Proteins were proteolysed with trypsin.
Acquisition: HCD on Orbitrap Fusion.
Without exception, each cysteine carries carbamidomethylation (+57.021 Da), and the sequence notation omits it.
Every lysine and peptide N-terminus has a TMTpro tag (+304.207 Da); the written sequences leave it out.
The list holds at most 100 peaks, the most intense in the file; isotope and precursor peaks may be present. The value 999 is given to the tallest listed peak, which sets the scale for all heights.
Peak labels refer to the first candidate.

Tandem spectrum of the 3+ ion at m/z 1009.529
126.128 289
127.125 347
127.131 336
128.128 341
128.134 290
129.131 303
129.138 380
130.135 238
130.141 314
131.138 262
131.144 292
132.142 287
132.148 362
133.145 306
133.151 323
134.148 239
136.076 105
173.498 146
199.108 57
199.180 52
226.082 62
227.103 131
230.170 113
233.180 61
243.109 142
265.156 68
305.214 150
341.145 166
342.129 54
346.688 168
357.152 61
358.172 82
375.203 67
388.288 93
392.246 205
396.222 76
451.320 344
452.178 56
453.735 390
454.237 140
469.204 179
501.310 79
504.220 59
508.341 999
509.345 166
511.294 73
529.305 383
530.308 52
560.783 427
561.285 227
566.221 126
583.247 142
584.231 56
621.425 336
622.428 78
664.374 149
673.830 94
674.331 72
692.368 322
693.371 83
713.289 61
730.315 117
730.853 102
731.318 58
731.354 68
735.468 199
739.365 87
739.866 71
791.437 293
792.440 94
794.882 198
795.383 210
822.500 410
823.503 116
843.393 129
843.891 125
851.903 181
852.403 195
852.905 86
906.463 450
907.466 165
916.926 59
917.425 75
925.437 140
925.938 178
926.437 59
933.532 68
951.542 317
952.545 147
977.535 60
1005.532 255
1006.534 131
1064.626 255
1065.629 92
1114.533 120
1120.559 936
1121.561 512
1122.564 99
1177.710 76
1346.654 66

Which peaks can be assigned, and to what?
126.128 is tag reporter; 127.125 is tag reporter; 127.131 is tag reporter; 128.128 is tag reporter; 128.134 is tag reporter; 129.131 is tag reporter; 129.138 is tag reporter; 130.135 is tag reporter; 130.141 is tag reporter; 131.138 is tag reporter; 131.144 is tag reporter; 132.142 is tag reporter; 132.148 is tag reporter; 133.145 is tag reporter; 133.151 is tag reporter; 134.148 is tag reporter; 136.076 is imm. Y; 199.108 is internal PE-CO; 227.103 is internal PE; 243.109 is internal NQ; 265.156 is b2++; 305.214 is cleaved tag; 341.145 is internal PEN; 342.129 is internal DPE; 346.688 is b3++; 357.152 is internal NQN; 375.203 is internal NFL; 392.246 is b1; 396.222 is b4++; 451.320 is y1; 453.735 is b5++; 454.237 is b5++ iso1; 469.204 is internal PENQ; 501.310 is a2; 504.220 is internal NQNF; 508.341 is y2; 509.345 is y2 iso1; 511.294 is b2-H2O; 529.305 is b2; 530.308 is b2 iso1; 560.783 is b7++; 561.285 is b7++ iso1; 583.247 is internal PENQN; 621.425 is y3; 622.428 is y3 iso1; 664.374 is a3; 673.830 is b9++; 674.331 is b9++ iso1; 692.368 is b3; 693.371 is b3 iso1; 730.315 is internal PENQNF; 730.853 is b10++; 731.318 is internal PENQNF iso1; 731.354 is b10++ iso1; 735.468 is y4; 791.437 is b4; 792.440 is b4 iso1; 794.882 is b11++; 795.383 is b11++ iso1; 822.500 is y5; 823.503 is y5 iso1; 843.393 is b12-NH3++; 843.891 is b12-NH3++ iso1; 851.903 is b12++; 852.403 is b12++ iso1; 852.905 is b12++ iso2; 906.463 is b5; 907.466 is b5 iso1; 916.926 is b13-NH3++; 917.425 is b13-NH3++ iso1; 925.437 is b13++; 925.938 is b13++ iso1; 926.437 is b13++ iso2; 933.532 is y6-H2O; 951.542 is y6; 952.545 is y6 iso1; 977.535 is a6; 1005.532 is b6; 1006.534 is b6 iso1; 1064.626 is y7; 1065.629 is y7 iso1; 1120.559 is b7; 1121.561 is b7 iso1; 1122.564 is b7 iso2; 1177.710 is y8; 1346.654 is b9

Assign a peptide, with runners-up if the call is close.
SHYVDVDPENQNFLLESNLGK
Conf.: almost certain, 99%

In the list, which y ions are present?
y1, y2, y3, y4, y5, y6, y7 and y8.